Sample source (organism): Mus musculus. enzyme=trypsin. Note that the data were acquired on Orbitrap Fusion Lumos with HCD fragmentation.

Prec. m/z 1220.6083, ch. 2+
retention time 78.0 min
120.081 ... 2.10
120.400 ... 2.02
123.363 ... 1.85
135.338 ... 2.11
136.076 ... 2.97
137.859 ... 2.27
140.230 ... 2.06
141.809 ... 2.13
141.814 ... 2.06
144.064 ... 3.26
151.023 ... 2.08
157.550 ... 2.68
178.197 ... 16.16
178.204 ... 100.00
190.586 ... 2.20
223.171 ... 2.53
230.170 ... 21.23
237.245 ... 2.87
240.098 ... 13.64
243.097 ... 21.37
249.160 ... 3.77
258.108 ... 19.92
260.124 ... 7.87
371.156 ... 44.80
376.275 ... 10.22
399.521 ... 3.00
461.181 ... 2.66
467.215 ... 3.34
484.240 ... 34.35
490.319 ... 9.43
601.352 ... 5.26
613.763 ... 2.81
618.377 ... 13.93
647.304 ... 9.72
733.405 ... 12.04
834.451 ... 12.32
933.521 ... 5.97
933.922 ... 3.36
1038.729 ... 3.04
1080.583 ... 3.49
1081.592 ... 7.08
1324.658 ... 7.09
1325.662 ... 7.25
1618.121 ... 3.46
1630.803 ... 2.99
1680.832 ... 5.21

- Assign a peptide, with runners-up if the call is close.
  [Acetyl]-AEQLYLENIDEFVTDQNK[TMT6plex]
Match probability: 99%

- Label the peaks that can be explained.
  120.08 immonium F; 136.08 immonium Y; 230.17 tag ion; 240.10 EQ-H2O internal; 243.10 b2; 258.11 EQ internal; 371.16 b3; 376.28 y1; 467.22 b4-NH3; 484.24 b4; 490.32 y2; 601.35 y3-NH3; 618.38 y3; 647.30 b5; 733.41 y4; 834.45 y5; 933.52 y6; 1080.58 y7; 1324.66 y9; 1325.66 y9 iso1; 1680.83 y12